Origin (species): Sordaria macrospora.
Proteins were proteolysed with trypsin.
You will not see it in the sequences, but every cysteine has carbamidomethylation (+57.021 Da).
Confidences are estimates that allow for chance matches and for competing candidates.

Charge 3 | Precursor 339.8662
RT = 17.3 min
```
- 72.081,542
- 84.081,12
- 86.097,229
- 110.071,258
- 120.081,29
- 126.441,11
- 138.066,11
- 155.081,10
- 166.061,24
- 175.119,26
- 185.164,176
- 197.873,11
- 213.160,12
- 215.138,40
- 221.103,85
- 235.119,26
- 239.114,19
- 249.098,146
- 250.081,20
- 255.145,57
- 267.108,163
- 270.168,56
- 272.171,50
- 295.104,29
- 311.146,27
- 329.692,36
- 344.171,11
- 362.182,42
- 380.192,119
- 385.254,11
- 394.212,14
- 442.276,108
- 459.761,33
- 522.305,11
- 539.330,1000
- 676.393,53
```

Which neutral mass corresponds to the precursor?
1016.577 Da, calculated as (m/z − 1.00728) × 3.

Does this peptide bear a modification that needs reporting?
No, none to report.

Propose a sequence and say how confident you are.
{"VIEHPGLPR": "high"}

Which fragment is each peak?
175.119,y1
272.171,y2
385.254,y3
442.276,y4
539.330,y5
270.168,y5^2
676.393,y6
459.761,y8^2
213.160,b2
255.145,y2-NH3
522.305,y5-NH3
394.212,y7-H2O^2
185.164,a2
155.081,internal-PG
235.119,internal-HP
239.114,internal-EH-CO
249.098,internal-EH-H2O
267.108,internal-EH
362.182,internal-IEH-H2O
380.192,internal-IEH
72.081,Imm-V
86.097,Imm-L/I
110.071,Imm-H

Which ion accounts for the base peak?
The peak at m/z 539.330 is assigned to y5, which represents the last 5 residues (PGLPR), charge 1+.